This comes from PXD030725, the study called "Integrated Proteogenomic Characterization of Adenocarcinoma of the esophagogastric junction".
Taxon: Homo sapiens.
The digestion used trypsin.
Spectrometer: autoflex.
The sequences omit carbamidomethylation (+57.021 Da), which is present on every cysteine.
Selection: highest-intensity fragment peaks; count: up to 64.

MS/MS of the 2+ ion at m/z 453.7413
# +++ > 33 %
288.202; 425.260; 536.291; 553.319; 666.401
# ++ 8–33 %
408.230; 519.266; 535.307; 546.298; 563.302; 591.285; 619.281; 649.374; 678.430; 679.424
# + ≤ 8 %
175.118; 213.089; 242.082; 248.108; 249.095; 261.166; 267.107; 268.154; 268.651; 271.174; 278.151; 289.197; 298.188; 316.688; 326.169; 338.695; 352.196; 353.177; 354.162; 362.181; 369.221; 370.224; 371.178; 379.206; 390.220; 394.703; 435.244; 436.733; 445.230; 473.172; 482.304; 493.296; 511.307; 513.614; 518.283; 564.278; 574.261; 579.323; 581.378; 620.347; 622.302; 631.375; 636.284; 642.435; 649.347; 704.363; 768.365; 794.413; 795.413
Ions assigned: 175.118 y1 +R, 288.202 y2 +L, 425.260 y3 +H, 553.319 y4 +Q, 666.401 y5 +I, 354.162 b3 +(pyro)-QEI, 619.281 b5 +QH, 271.174 y2-NH3, 408.230 y3-NH3, 535.307 y4-H2O, 536.291 y4-NH3, 268.651 y4-NH3^2, 649.374 y5-NH3, 326.169 a3, 591.285 a5, 445.230 precursor-NH3^2, 379.206 internal-IQH
Leading candidate: (pyro)-QEIQHLR, fair; or (pyro)-QELQHIR, speculative
I/L variants: identical fragment masses.
Observed mass: 905.468 Da
Probable second peptide in the scan: KVPVIPPR (2+, m/z 453.30): 369.221 y3, 482.304 y4, 581.378 y5, 678.430 y6